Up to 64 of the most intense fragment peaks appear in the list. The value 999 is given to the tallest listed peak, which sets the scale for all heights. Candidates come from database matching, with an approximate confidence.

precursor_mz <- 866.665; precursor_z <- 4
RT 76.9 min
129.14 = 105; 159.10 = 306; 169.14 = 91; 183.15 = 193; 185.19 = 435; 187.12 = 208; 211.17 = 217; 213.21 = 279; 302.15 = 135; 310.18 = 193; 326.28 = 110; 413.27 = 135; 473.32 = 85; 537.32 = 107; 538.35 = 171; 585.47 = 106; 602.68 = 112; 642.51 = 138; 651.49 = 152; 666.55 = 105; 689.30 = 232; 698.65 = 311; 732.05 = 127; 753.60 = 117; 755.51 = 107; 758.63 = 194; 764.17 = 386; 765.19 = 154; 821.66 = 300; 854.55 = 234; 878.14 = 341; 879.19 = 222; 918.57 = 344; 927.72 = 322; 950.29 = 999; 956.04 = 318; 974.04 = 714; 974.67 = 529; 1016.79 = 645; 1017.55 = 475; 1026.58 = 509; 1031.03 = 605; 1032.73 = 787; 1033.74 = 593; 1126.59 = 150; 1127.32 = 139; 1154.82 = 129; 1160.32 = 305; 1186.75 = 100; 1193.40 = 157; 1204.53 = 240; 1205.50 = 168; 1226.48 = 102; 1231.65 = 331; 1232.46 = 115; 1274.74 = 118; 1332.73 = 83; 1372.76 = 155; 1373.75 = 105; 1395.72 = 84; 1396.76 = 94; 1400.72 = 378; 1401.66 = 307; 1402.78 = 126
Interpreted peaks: y5 = 537.32; y9 = 918.57; y11++ +HN = 585.47; y13 +PE = 1395.72; y13++ = 698.65; y16++ +IDM = 878.14; y17++ +V = 927.72; b2 +DA = 187.12; b3 +D = 302.15; b11 = 1204.53; b12++ +P = 651.49; b13 +V = 1400.72; b2-H2O = 169.14; a2 = 159.10; a13 = 1372.76; y14++ or y7 = 764.17; y8 or y15++ = 821.66; y19++ or y10 = 1032.73; b11 isotope = 1205.50; b13 isotope = 1401.66
What it could be:
* DADSTEFRPNAPVPLVIDMPEHNPGNLGGTM[+15.9949]R, 0.90
Formula: C147H231N43O50S2
Calculated mass: 3462.6296 Da
Share of listed intensity explained: 32%
Bonds covered: 11 of 31
Source protein: CTP synthase 2 (CTPS2, Q9NRF8)
Residues: 418-449
Taxon: Homo sapiens
Stretches of unproven order: D1-A2, S4-A11, P14-L15, I17-M19, P20-E21, H22-N23, P24-L27, G28-R32

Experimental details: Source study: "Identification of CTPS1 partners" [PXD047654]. This sample is of Homo sapiens origin. Sample conditions: strain: HEK293T; material: cells; extract: GFP-Trap immunoprecipitate, on-bead tryptic digest. Proteolysis: trypsin. Instrument = Orbitrap Fusion; fragmentation = HCD. Fragment m/z values are accurate only to about 0.5.